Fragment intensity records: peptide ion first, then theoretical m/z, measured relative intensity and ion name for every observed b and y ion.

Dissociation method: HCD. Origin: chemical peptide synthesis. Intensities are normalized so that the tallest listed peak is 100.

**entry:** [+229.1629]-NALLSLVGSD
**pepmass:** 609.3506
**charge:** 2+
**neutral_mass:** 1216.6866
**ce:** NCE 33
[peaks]
134.045 18 (y1)
221.077 34 (y2)
278.098 18 (y3)
344.213 5 (b1)
377.167 10 (y4)
415.250 19 (b2)
528.334 49 (b3)
641.418 48 (b4)
728.450 100 (b5)
841.534 75 (b6)
940.603 27 (b7)
997.624 11 (b8)

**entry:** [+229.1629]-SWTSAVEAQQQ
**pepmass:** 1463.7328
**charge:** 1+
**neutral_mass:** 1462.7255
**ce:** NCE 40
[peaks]
147.076 8 (y1)
317.202 99 (b1)
503.282 57 (b2)
604.329 60 (b3)
691.361 100 (b4)
762.398 71 (b5)
861.467 25 (b6)
990.509 19 (b7)

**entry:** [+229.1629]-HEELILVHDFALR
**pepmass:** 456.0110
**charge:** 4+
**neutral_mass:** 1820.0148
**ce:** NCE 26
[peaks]
175.119 13 (y1)
184.118 22 (b1++)
248.639 35 (b2++)
288.203 4 (y2)
313.161 100 (b3++)
359.240 17 (y3)
361.882 4 (y9+++)
367.229 74 (b1)
369.703 61 (b4++)
379.701 91 (y6++)
400.903 22 (b8+++)
426.245 48 (b5++)
429.235 39 (y7++)
439.245 43 (b9+++)
482.787 30 (b6++)
485.777 83 (y8++)
496.272 22 (b2)
506.309 52 (y4)
542.319 70 (y9++)
598.861 39 (y10++)
621.336 91 (y5)
625.314 48 (b3)
663.382 13 (y11++)
738.398 35 (b4)
758.394 39 (y6)
851.482 17 (b5)
857.463 17 (y7)
964.567 13 (b6)
970.547 9 (y8)

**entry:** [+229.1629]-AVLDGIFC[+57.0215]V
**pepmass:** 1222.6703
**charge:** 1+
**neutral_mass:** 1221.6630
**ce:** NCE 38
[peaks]
278.117 8 (y2)
301.207 100 (b1)
400.276 89 (b2)
425.185 2 (y3)
513.360 29 (b3)
628.387 96 (b4)
685.408 85 (b5)
798.492 21 (b6)
945.561 6 (b7)
1105.591 2 (b8)

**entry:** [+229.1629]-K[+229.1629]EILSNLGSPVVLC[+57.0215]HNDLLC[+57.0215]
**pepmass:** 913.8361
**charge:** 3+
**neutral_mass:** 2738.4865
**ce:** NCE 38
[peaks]
179.048 27 (y1)
292.133 10 (y2)
294.218 3 (b1++)
358.739 44 (b2++)
415.281 37 (b3++)
471.823 33 (b4++)
515.339 31 (b5++)
572.361 100 (b6++)
587.428 7 (b1)
628.903 43 (b7++)
657.413 67 (b8++)
700.929 95 (b9++)
716.471 11 (b2)
749.456 8 (b10++)
771.345 9 (y6)
798.990 55 (b11++)
829.555 12 (b3)
848.524 28 (b12++)
905.066 8 (b13++)
931.376 4 (y7)
942.639 10 (b4)
985.081 3 (b14++)
1029.671 5 (b5)
1044.460 2 (y8)
1143.714 11 (b6)
1256.798 5 (b7)
1313.819 7 (b8)
1339.650 2 (y11)
1400.851 9 (b9)

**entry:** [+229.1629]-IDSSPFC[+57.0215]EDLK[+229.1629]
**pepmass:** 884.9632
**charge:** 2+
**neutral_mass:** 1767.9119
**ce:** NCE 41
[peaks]
343.254 99 (b1)
376.276 71 (y1)
458.281 100 (b2)
489.360 73 (y2)
545.313 38 (b3)
632.345 35 (b4)
733.429 10 (y4)
893.460 11 (y5)
1036.497 5 (b7)
1040.528 4 (y6)
1137.581 15 (y7)
1165.540 4 (b8)
1280.567 12 (b9)
1311.645 4 (y9)

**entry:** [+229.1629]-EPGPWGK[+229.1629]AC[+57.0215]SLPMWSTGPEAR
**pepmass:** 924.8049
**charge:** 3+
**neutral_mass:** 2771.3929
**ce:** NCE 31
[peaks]
175.119 4 (y1)
246.156 9 (y2)
359.213 35 (b1)
456.266 2 (b2)
529.273 4 (y5)
605.853 6 (b7++)
630.321 3 (y6)
641.371 6 (b8++)
717.353 7 (y7)
721.387 6 (b9++)
764.903 16 (b10++)
821.445 34 (b11++)
869.971 2 (b12++)
903.432 14 (y8)
935.491 10 (b13++)
988.998 8 (y16++)
1028.531 6 (b14++)
1072.047 5 (b15++)
1130.564 13 (y18++)
1131.525 42 (y10)
1151.082 5 (b17++)
1159.075 3 (y19++)
1207.601 100 (y20++)
1244.609 3 (y11)
1264.129 10 (b19++)
1299.648 6 (b20++)
1331.641 6 (y12)
1491.672 4 (y13)
1562.709 6 (y14)

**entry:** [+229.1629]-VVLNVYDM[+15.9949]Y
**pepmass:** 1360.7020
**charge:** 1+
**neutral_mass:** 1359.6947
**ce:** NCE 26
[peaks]
329.117 1 (y2)
329.239 16 (b1)
428.307 29 (b2)
444.144 2 (y3)
541.391 39 (b3)
607.207 4 (y4)
655.434 58 (b4)
706.275 2 (y5)
754.502 99 (b5)
820.318 3 (y6)
917.566 51 (b6)
933.402 3 (y7)
1032.593 100 (b7)
1179.628 22 (b8)

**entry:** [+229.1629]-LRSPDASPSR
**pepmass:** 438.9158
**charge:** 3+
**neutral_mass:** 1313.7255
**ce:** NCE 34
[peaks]
175.119 32 (y1)
180.106 5 (y3++)
223.622 2 (y4++)
250.181 19 (b2++)
262.151 2 (y2)
293.697 14 (b3++)
343.254 5 (b1)
359.204 22 (y3)
365.180 6 (y7++)
399.737 100 (b5++)
435.256 10 (b6++)
446.236 19 (y4)
478.772 40 (b7++)
517.273 70 (y5)
527.298 3 (b8++)
570.814 30 (b9++)
632.300 12 (y6)
729.353 13 (y7)
816.385 5 (y8)
956.536 3 (b7)

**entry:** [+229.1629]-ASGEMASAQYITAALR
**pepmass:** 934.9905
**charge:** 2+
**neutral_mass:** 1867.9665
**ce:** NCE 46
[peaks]
175.119 100 (y1)
288.203 9 (y2)
301.207 47 (b1)
359.240 11 (y3)
388.239 21 (b2)
430.277 10 (y4)
445.261 14 (b3)
531.325 9 (y5)
547.304 3 (y10++)
574.303 86 (b4)
644.409 5 (y6)
705.344 61 (b5)
776.381 42 (b6)
807.472 4 (y7)
863.413 33 (b7)
934.450 25 (b8)
1006.568 3 (y9)
1062.509 27 (b9)
1093.600 5 (y10)
1164.637 3 (y11)
1225.572 2 (b10)
1295.678 3 (y12)
1481.742 2 (y14)

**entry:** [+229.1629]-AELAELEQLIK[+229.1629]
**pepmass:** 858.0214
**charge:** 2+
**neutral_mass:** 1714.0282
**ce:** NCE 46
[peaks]
301.207 46 (b1)
376.276 48 (y1)
430.250 100 (b2)
489.360 19 (y2)
543.334 46 (b3)
602.444 8 (y3)
614.371 39 (b4)
730.502 3 (y4)
743.414 53 (b5)
856.498 15 (b6)
859.545 2 (y5)
972.629 1 (y6)
985.540 15 (b7)
1113.599 7 (b8)